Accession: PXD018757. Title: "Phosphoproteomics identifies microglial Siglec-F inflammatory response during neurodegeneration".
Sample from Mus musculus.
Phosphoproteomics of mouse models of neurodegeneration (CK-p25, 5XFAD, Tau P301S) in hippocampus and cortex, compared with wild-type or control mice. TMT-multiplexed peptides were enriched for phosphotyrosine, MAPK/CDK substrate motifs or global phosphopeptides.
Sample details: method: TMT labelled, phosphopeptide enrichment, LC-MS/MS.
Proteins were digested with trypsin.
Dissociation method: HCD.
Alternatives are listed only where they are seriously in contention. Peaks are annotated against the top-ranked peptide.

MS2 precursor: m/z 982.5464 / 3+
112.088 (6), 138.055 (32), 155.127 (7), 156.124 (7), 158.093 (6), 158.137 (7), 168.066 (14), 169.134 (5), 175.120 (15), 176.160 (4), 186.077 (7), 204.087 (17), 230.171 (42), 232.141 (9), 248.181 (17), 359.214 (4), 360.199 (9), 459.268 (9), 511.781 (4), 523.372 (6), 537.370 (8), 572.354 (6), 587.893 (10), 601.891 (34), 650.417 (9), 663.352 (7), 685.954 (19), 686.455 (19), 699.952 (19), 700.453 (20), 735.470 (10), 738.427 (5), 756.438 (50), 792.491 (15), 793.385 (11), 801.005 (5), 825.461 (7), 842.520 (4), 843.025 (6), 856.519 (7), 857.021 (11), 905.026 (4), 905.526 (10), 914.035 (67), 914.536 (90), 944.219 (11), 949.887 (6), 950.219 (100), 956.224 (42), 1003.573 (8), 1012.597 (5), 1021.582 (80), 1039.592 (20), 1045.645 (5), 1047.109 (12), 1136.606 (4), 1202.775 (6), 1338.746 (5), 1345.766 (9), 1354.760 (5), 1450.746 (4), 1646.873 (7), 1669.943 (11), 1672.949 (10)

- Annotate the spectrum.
  914.536 b10^2+ isotope; 1021.582 y10-H3PO4; 914.035 b10^2+; 756.438 y7; 230.171 intact tag; 601.891 b4^2+; 700.453 b6^2+ isotope; 699.952 b6^2+; 175.120 y1; 792.491 b8^2+; 857.021 b9^2+ isotope; 905.526 b10-NH3^2+; 735.470 b7^2+; 459.268 y4; 360.199 y3; 232.141 y2; 650.417 b5^2+; 537.370 b3^2+; 856.519 b9^2+; 825.461 y8-H3PO4; 949.887 parent-H3PO4^3+; 112.088 R-NH3 immonium; 1202.775 b4; 158.093 y1-NH3; 572.354 y5; 738.427 y7-H2O; 359.214 b1; 905.026 b10-H2O^2+; 1136.606 y11-H3PO4

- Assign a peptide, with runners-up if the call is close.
  [+229.1629]-EK[+229.1629]K[+229.1629]EPVANQDPVS[+79.9663]PSLVQGR
Confidence: 99%

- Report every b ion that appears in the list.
  b1, b3, b4, b5, b6, b7, b8, b9 and b10.

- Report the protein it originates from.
  Muscarinic acetylcholine receptor M2 (Chrm2, Q9ERZ4), residues 220 to 239.

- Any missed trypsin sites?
  Cleavage was missed after K2 and K3, for a total of 2.